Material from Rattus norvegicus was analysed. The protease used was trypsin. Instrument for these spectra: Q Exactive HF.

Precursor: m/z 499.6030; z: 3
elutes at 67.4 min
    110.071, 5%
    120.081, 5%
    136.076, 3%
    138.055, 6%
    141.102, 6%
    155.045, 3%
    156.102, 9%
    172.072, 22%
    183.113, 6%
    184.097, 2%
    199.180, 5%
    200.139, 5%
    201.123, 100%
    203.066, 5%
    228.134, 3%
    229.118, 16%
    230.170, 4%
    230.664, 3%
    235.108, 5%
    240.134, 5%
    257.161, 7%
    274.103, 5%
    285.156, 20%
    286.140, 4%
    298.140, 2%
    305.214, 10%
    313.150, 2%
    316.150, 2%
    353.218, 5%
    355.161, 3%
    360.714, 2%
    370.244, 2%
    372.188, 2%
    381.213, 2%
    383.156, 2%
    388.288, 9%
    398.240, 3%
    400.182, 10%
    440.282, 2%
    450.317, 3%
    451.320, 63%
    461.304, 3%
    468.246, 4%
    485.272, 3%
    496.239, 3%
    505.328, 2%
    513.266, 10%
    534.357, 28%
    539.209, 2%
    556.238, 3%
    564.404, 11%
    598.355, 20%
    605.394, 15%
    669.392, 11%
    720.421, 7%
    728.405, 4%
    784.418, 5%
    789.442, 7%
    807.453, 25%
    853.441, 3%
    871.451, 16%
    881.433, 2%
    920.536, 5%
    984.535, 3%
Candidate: DIGNIISDAM(ox)K(tmtpro)
Confidence in the match: firm
Modified residues: oxidation on M10 and a TMTpro tag on K11
Molecular formula: C57[13C]7H110N14[15N]2O22S
Calculated monoisotopic mass: 1495.7877 Da
Intensity explained: 76%
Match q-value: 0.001
Peak assignments: 451.320: y1+, 598.355: y2+, 669.392: y3+, 784.418: y4+, 871.451: y5+, 984.535: y6+, 229.118: b2+, 286.140: b3+, 400.182: b4+, 513.266: b5+, 534.357: y2-CH4SO+, 605.394: y3-CH4SO+, 720.421: y4-CH4SO+, 807.453: y5-CH4SO+, 853.441: y5-H2O+, 920.536: y6-CH4SO+, 383.156: b4-NH3+, 496.239: b5-NH3+, 881.433: b9-H2O+, 201.123: a2+, 372.188: a4+, 485.272: a5+, 172.072: internal GN, 200.139: internal NI-CO, 203.066: internal SD, 228.134: internal NI, 274.103: internal SDA, 285.156: internal IGN, 298.140: internal ISD-H2O, 316.150: internal ISD, 398.240: internal IGNI, 305.214: intact tag